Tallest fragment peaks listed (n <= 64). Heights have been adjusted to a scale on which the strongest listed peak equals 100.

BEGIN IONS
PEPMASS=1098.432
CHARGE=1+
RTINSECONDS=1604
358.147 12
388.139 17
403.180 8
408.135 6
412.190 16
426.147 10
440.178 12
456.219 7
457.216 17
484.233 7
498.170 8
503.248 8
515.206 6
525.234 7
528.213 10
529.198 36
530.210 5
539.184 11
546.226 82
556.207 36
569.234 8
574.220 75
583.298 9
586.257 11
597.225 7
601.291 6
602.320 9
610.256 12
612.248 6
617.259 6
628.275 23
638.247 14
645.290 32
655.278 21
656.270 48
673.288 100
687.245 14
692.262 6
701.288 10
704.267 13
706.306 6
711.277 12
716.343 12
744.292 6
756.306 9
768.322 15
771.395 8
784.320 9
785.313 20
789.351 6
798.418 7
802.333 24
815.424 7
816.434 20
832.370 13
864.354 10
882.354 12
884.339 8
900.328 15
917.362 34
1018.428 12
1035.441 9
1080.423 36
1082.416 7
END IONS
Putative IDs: {"SENGWVEDY": "99%"}
Mods: none; Calculated mass: 1097.4302 Da; Matched intensity: 60%; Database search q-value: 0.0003; Organism: Homo sapiens; Order not shown by the fragments: S1-E2
Ions assigned:
673.288: b6
546.226: a5
574.220: b5
656.270: b6-NH3
556.207: b5-H2O
1080.423: p-H2O
917.362: b8
645.290: a6
802.333: b7
655.278: b6-H2O
785.313: b7-NH3
457.216: internal NGWV
388.139: b4
900.328: b8-NH3
768.322: y6
358.147: internal NGW
711.277: y5
882.354: y7
426.147: y3
864.354: y7-H2O
784.320: b7-H2O
408.135: y3-H2O

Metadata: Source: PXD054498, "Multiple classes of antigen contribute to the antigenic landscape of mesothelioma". Sample species: Homo sapiens. Sample conditions: material: pleural effusion cells; clinical group: epithelioid malignant pleural mesothelioma; extract: HLA class I peptides (W6/32 immunoprecipitation). Keep in mind that nobody digested this sample with a protease before measuring it. Note that the instrument was Bruker Daltonics timsTOF series.